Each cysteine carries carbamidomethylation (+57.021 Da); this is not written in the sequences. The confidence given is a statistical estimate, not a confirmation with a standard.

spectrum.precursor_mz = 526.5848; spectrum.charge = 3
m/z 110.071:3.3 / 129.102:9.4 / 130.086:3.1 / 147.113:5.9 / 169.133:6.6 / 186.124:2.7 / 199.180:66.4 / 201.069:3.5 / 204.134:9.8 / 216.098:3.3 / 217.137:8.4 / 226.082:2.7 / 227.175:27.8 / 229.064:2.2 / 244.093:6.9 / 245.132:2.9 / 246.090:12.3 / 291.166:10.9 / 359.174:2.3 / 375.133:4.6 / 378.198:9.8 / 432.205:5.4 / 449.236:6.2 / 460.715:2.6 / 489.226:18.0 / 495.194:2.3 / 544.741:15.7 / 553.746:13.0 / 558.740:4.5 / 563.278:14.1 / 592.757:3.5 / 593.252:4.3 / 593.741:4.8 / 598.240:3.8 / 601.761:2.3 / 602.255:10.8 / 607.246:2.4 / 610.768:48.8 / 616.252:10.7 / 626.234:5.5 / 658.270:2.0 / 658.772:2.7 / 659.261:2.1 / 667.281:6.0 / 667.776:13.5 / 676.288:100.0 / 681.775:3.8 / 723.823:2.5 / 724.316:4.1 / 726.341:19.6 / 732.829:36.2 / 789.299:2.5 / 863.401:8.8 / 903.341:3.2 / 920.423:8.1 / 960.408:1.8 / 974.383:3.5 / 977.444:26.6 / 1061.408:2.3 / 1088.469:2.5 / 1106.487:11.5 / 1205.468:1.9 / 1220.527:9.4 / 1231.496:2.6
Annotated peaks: 147.113 -> y1 +K; 204.134 -> y2 +G; 291.166 -> y3 +S; 378.198 -> y4 +S; 449.236 -> y5 +A; 563.278 -> y6 +N; 726.341 -> y7 +Y; 863.401 -> y8 +H; 432.205 -> y8^2; 920.423 -> y9 +G; 460.715 -> y9^2; 977.444 -> y10 +G; 489.226 -> y10^2; 1106.487 -> y11 +E; 553.746 -> y11^2; 1220.527 -> y12 +N; 610.768 -> y12^2; 676.288 -> y13^2 +M; 732.829 -> y14^2 +L; 227.175 -> b2 +IL; 129.102 -> y1-H2O; 130.086 -> y1-NH3; 186.124 -> y2-H2O; 960.408 -> y10-NH3; 1088.469 -> y11-H2O; 544.741 -> y11-H2O^2; 601.761 -> y12-H2O^2; 602.255 -> y12-NH3^2; 667.281 -> y13-H2O^2; 667.776 -> y13-NH3^2; 723.823 -> y14-H2O^2; 724.316 -> y14-NH3^2; 199.180 -> a2; 216.098 -> int(NE-CO); 217.137 -> int(LM-CO); 226.082 -> int(NE-H2O); 244.093 -> int(NE); 245.132 -> int(LM); 246.090 -> int(MN); 359.174 -> int(LMN); 375.133 -> int(MNE); 110.071 -> immonium H
First choice: ILMNEGGHYNASSGK
Confidence in the match: 99%
Mods: none
Elemental formula: C66H104N20O23S
Precursor error: +1.4 ppm
Share of listed intensity explained: 88%
Bond coverage: 14 of 14
Neutral mass: 1576.733 Da
Residues whose order the peaks leave open: none

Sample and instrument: Derived from Homo sapiens. Digestion protease: trypsin. The data were collected using HCD fragmentation.